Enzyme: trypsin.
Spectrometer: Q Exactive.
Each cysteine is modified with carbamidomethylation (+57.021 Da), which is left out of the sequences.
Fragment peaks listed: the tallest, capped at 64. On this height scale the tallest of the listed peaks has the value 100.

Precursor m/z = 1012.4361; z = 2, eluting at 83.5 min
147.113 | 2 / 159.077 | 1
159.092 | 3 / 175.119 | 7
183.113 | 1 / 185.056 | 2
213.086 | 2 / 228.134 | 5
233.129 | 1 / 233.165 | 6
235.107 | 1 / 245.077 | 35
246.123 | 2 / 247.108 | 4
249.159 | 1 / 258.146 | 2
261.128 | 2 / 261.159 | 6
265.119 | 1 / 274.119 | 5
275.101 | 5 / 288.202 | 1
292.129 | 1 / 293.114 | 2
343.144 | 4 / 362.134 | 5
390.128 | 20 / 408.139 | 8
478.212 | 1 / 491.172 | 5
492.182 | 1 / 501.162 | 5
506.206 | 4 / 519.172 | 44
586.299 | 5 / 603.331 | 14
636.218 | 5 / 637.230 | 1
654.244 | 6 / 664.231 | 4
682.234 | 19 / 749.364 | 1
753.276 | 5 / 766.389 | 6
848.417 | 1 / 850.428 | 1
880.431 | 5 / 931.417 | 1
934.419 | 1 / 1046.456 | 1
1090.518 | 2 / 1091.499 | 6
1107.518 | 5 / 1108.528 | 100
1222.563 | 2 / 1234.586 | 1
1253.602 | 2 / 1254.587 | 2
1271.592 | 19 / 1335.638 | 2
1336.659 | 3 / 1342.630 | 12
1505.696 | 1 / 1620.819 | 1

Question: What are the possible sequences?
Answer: [Gln->pyro-Glu]-QYDEYAYPMNYPSMLR
Assignment confidence: 0.99

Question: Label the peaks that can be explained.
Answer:
y1 +R 175.119
y2 +L 288.202
y5 +PSM 603.331
y6 +Y 766.389
y7 +N 880.431
y9 +PM 1108.528
y10 +Y 1271.592
y11 +A 1342.630
y12 +Y 1505.696
b2 +[Gln->pyro-Glu]-QY 275.101
b3 +D 390.128
b4 +E 519.172
b5 +Y 682.234
b6 +A 753.276
y5-NH3 586.299
y6-NH3 749.364
y9-H2O 1090.518
y9-NH3 1091.499
b4-H2O 501.162
b5-H2O 664.231
a2 247.108
a3 362.134
a5 654.244
int YA 235.107
int DE 245.077
int EY-CO 265.119
int EY 293.114
int PMN 343.144
int YDE 408.139
int YPMN 506.206

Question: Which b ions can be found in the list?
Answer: b2, b3, b4, b5 and b6.

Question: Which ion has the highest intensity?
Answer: The peak at m/z 1108.528 is assigned to y9, which represents the last 9 residues (PMNYPSMLR), charge 1+.

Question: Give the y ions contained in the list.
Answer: y1, y2, y5, y6, y7, y9, y10, y11 and y12.

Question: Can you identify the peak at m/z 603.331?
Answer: m/z 603.331 is due to y5, that is, the last 5 residues (PSMLR), charge 1+.